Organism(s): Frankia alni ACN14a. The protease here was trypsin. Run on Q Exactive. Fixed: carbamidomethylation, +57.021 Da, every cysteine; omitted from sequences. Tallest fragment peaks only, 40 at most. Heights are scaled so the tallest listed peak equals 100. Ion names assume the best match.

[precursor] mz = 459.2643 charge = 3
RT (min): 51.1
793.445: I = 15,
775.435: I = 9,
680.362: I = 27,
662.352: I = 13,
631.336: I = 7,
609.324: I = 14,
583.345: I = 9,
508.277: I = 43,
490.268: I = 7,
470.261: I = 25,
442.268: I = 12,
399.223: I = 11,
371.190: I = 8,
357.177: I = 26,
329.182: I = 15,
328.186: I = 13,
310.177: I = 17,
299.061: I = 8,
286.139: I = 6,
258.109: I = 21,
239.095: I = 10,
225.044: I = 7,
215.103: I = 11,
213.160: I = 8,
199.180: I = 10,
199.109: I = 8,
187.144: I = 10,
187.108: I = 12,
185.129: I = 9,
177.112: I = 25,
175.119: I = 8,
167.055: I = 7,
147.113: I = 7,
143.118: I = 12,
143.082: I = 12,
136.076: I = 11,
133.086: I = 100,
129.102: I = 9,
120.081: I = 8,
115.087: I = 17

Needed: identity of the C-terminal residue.
Lysine (K).

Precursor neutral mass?
Evaluating 3 × (m/z − 1.00728) gives 1374.771 Da.

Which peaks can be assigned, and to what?
147.113 y1+, 310.177 y2+, 508.277 y4+, 609.324 y5+, 680.362 y6+, 793.445 y7+, 143.082 b2+, 258.109 b3+, 357.177 b4+, 470.261 b5+, 583.345 b6+, 129.102 y1-H2O+, 490.268 y4-H2O+, 662.352 y6-H2O+, 775.435 y7-H2O+, 115.087 a2+, 329.182 a4+, 442.268 a5+, 185.129 IA internal, 187.108 DV-CO internal, 199.109 TP internal, 213.160 VL internal, 215.103 DV internal, 286.139 ADV internal, 328.186 DVL internal, 371.190 ATPT internal, 399.223 ADVL internal, 136.076 Y immonium

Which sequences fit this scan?
  AADVLIIATPTYK [secure, 99%]

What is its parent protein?
FMN reductase (Sulfate starvation-induced protein 4) (SSI4) (FRAAL0777, Q0RSL3), residues 47 to 59.

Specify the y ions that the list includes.
y1, y2, y4, y5, y6 and y7.